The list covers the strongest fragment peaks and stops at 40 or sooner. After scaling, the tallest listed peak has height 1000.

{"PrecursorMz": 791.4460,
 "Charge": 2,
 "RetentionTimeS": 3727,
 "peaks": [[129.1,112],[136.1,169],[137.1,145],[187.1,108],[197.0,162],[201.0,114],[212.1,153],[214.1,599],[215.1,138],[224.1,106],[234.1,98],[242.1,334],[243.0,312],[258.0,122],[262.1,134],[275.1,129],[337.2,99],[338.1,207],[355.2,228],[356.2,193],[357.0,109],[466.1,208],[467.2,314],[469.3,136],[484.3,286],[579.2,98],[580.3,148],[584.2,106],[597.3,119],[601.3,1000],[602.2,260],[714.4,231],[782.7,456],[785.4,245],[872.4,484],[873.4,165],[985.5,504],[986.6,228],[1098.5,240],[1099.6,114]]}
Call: QILEILSALPNDQK
Estimated confidence: secure
Modified residues: none; Elemental formula: C70H120N18O23; Theoretical neutral mass: 1580.8774 Da; Bond coverage: 9 of 13; Source protein: Vacuolar-sorting protein BRO1 (BRO1, P48582); Residues: 468-481; Order not fixed by the main ion series: Q1-I2, P10-D12, Q13-K14
Marked peaks: [(129.1, "y1-H2O"), (214.1, "a2"), (224.1, "b2-H2O"), (242.1, "b2"), (258.0, "y2-NH3"), (275.1, "y2"), (337.2, "b3-H2O"), (338.1, "b3-NH3"), (355.2, "b3"), (467.2, "b4-NH3"), (484.3, "b4"), (580.3, "b5-NH3"), (584.2, "y5-NH3"), (597.3, "b5"), (601.3, "y5"), (602.2, "y5 iso1"), (714.4, "y6"), (782.7, "prec-H2O++"), (785.4, "y7"), (872.4, "y8"), (873.4, "y8 iso1"), (985.5, "y9"), (986.6, "y9 iso1"), (1098.5, "y10"), (1099.6, "y10 iso1")]

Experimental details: Taxon: Saccharomyces cerevisiae. Chromatin pellets in 8 M urea, reduced/alkylated, Benzonase plus LysC then trypsin digestion, C18 desalting; 50 cm C18 nano-LC (nLC1000) on Orbitrap Fusion, HCD/EThcD fragmentation, ion-trap MS/MS, SILAC quantification. Sample details: material: chromatin fraction. The proteins had been digested by trypsin. Mass spectrometer: Orbitrap Fusion. Fragmentation method: HCD. Low-resolution MS/MS; allow 0.5 m/z on fragment masses.